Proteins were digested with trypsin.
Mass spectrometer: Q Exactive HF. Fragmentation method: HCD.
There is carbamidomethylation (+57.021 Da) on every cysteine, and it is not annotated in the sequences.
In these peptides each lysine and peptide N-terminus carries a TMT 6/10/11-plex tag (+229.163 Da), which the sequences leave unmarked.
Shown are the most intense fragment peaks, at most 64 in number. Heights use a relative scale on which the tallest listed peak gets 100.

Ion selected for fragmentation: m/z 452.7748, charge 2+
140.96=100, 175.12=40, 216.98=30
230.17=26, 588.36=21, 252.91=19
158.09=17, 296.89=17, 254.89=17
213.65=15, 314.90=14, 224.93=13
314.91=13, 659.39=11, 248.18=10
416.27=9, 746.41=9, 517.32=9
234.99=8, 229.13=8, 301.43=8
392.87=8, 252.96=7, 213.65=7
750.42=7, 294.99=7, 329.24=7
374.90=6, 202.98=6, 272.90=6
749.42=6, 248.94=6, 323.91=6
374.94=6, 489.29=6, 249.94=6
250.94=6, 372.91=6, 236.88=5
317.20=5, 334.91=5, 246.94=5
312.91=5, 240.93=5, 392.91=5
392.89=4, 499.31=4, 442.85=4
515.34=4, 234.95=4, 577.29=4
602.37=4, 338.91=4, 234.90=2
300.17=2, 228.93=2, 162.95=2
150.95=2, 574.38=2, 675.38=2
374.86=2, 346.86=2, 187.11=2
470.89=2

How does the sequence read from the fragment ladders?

Given a precursor m/z of 452.7748 and a charge of 2+, the neutral mass equals 903.535 Da.

b series, read from the N-terminus, starting from a proton (1.007):
b1 317.20: +316.19 = S with the terminal +229.16
b2 416.27: +99.07 = V
b3 517.32: +101.05 = T
b4 588.36: +71.04 = A
b5 659.39: +71.03 = A
How far from the last b ion to MH+ minus water? 227.14 = a gap that may be A + R, or L/I + N, or Q + V (this step gives no order)

Reading, N- to C-terminus: SVTAA<227.14> (unresolved stretches are given as masses).

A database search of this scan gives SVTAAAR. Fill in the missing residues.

AR weighs 227.138, for the gap of 227.14.
Calculated mass 903.534 Da; observed 903.535 Da.

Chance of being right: 0.99
Peak assignments:
ion	m/z
y1	175.12
tag ion	230.17
b4	588.36
y1-NH3	158.09
b5	659.39
b2	416.27
b3	517.32
y2-NH3	229.13
b1	317.20
b3-H2O	499.31
y3-NH3	300.17